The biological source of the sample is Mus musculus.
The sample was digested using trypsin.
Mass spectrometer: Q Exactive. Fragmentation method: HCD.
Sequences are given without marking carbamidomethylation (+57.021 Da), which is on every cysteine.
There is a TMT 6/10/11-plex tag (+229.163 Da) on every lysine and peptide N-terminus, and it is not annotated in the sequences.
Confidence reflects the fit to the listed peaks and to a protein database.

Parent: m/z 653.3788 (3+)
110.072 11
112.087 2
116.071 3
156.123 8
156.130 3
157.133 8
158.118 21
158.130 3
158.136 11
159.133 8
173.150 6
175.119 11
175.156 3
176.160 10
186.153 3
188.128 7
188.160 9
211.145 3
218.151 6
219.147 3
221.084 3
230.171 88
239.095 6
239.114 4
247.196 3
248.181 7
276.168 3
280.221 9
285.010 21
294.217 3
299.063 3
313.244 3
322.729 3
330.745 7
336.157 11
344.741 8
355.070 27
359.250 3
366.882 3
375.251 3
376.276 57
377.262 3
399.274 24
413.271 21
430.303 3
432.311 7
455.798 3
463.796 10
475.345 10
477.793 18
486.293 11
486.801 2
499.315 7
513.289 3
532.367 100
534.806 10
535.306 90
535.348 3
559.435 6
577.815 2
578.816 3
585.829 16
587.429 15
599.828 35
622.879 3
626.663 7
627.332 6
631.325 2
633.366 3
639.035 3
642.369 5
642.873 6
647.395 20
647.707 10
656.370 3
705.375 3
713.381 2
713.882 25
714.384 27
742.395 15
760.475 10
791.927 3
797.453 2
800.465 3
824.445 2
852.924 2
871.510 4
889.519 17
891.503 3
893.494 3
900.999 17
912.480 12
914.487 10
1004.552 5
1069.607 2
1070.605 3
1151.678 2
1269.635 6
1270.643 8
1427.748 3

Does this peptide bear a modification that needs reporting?
No, there is none to report.

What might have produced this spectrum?
  KTHEDELDGVK (prob. 0.99)

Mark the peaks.
ion	m/z
Imm-H	110.072
tag ion	230.171
internal-TH	239.114
b_1^2	294.217
b_2^2	344.741
y_1-NH3	359.250
y_1	376.276
b_3^2	413.271
y_2	475.345
b_4^2	477.793
y_3	532.367
b_5^2	535.306
a_1	559.435
b_1	587.429
b_6^2	599.828
y_4	647.395
parent-NH3^3	647.707
b_7^2	656.370
b_8-NH3^2	705.375
b_8^2	713.882
b_8^2 iso1	714.384
b_9^2	742.395
y_5	760.475
b_10^2	791.927
y_6-H2O	871.510
y_6	889.519
y_7	1004.552
b_5	1069.607
b_5 iso1	1070.605
y_9	1270.643

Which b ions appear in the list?
b1, b2, b3, b4, b5, b6, b7, b8, b9 and b10.